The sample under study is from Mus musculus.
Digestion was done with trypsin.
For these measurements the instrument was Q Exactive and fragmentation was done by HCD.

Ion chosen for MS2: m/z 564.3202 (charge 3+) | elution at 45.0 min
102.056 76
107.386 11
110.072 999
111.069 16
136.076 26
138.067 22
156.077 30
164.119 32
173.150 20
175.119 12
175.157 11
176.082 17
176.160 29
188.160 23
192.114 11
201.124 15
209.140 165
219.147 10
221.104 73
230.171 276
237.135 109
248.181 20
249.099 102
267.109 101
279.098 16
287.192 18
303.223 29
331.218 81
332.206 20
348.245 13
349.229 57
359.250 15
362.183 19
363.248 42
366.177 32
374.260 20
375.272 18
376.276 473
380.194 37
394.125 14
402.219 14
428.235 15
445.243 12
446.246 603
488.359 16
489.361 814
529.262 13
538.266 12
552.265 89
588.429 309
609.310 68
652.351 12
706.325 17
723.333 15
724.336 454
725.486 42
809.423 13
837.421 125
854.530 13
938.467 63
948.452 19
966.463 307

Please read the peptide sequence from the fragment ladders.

The precursor, m/z 564.3202 with charge state 3+, has neutral mass 1689.939 Da.

y series, C-terminal end first, starting from the mass of water plus a proton (19.018):
y1 376.276: +357.258 = K(+229.16)
y2 489.361: +113.085 = L/I
y3 588.429: +99.068 = V
y4 725.486: +137.057 = H
y5 854.530: +129.044 = E
Spacing between the final y ion and MH+: 836.42 = an unread stretch

Start at 1.007 (a proton) and follow the b series from the N-terminus:
b1 331.218: +330.211 = T with the terminal +229.16
b2 446.246: +115.028 = a mass that would fit D
b3 609.310: +163.064 = Y
b4 724.336: +115.026 = D
b5 837.421: +113.085 = L/I
b6 966.463: +129.042 = E

The steps fix [+229.1629]-T<115.028>YDLEHVLK[+229.1629], where a mass stands for residues that they leave open. Leu and Ile weigh the same, so both are written L.

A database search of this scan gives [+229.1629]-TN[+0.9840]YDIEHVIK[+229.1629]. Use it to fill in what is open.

115.028 Da is N[+0.9840], whose residues add up to 115.027.
Total: 1689.934 Da calculated, 1689.939 Da from the precursor.

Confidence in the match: 99%
Fragment assignments: 102.056 immonium E | 110.072 immonium H | 136.076 immonium Y | 209.140 internal HV-CO | 230.171 tag ion | 237.135 internal HV | 249.099 internal EH-H2O | 267.109 internal EH | 279.098 internal N[+0.9840]Y | 303.223 a1 | 331.218 b1 | 359.250 y1-NH3 | 362.183 internal IEH-H2O | 363.248 y4(2+) | 366.177 internal EHV | 376.276 y1 | 380.194 internal IEH | 394.125 internal N[+0.9840]YD | 428.235 b2-H2O | 446.246 b2 | 489.361 y2 | 552.265 b7(2+) | 588.429 y3 | 609.310 b3 | 706.325 b4-H2O | 724.336 b4 | 725.486 y4 | 809.423 a5 | 837.421 b5 | 854.530 y5 | 938.467 a6 | 948.452 b6-H2O | 966.463 b6